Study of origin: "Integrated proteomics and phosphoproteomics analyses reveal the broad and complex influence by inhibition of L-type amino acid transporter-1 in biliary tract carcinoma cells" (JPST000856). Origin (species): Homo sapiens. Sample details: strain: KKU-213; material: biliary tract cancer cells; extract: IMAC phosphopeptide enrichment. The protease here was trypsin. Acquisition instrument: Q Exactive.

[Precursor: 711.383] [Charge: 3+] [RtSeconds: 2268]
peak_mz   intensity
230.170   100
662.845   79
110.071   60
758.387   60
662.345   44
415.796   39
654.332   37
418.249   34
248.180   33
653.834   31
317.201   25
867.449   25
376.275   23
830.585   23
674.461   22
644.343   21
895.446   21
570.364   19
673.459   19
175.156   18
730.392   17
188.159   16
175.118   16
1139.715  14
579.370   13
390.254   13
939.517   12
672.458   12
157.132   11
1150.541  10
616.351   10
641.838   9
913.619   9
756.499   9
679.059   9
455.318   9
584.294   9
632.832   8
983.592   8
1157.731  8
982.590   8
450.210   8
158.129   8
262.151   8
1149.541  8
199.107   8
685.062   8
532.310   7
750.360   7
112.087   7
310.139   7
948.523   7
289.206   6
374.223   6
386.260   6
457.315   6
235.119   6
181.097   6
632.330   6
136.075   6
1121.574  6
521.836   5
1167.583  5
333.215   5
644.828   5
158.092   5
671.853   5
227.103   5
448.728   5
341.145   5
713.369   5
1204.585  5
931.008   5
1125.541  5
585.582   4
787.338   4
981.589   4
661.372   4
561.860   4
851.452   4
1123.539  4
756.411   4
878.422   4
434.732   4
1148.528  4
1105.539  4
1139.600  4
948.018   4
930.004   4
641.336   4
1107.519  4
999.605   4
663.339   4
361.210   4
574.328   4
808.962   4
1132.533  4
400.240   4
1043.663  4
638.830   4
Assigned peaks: [(110.071, "imm. H"), (230.170, "tag ion"), (289.206, "a1"), (317.201, "b1"), (341.145, "internal-PEN"), (376.275, "y1"), (390.254, "a2"), (400.240, "b2-H2O"), (415.796, "y3(2+)"), (418.249, "b2"), (457.315, "y4-H3PO4(2+)"), (521.836, "y5-H3PO4(2+)"), (570.364, "y6-H3PO4(2+)"), (616.351, "a4"), (644.343, "b4"), (730.392, "a5"), (758.387, "b5"), (808.962, "y10-H3PO4(2+)"), (830.585, "y3"), (867.449, "a6"), (878.422, "b6-NH3"), (895.446, "b6"), (913.619, "y4-H3PO4"), (1139.715, "y6-H3PO4"), (1204.585, "b9-H3PO4")]
Leading candidate: (tmt)-STPENHPET(ph)PK(tmt)K(tmt)
Certainty: 99%
Calculated mass: 2131.1283 Da
Intensity explained: 44%
Cleavages seen: 7 of 11
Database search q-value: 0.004
Protein: Nipped-B-like protein (NIPBL, Q6KC79)
Organism: Homo sapiens
Measured neutral mass: 2131.127 Da
Stretches of unproven order: P3-E4, P7-T9, P10-K11